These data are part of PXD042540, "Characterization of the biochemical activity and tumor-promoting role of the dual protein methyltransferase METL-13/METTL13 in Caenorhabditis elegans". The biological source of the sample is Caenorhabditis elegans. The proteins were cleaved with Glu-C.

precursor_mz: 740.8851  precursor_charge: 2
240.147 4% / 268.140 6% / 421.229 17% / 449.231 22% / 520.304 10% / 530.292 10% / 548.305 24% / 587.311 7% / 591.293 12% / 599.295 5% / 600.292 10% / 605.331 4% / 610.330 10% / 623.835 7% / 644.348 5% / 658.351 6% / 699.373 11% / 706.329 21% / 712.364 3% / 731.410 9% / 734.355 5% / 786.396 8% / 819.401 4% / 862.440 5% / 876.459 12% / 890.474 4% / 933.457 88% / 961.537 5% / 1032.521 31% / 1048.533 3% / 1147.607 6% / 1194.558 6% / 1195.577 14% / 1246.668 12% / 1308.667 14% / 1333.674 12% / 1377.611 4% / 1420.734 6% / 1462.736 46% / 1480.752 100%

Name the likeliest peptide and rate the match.
ATIYVGGLDEKVSE
Conf.: 99%

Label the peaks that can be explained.
449.23 b_4
530.29 b_5-H2O
548.31 b_5
587.31 b_6-H2O
591.29 y_5
605.33 b_6
623.84 b_12^2+
644.35 b_7-H2O
658.35 b_13-H2O^2+
706.33 y_6
819.40 y_7
890.47 b_9
933.46 y_9
1032.52 y_10
1147.61 b_11
1195.58 y_11
1246.67 b_12
1308.67 y_12
1333.67 b_13
1480.75 parent

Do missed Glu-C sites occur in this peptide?
1, C-terminal to E10.

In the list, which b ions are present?
b4, b5, b6, b9, b11, b12 and b13.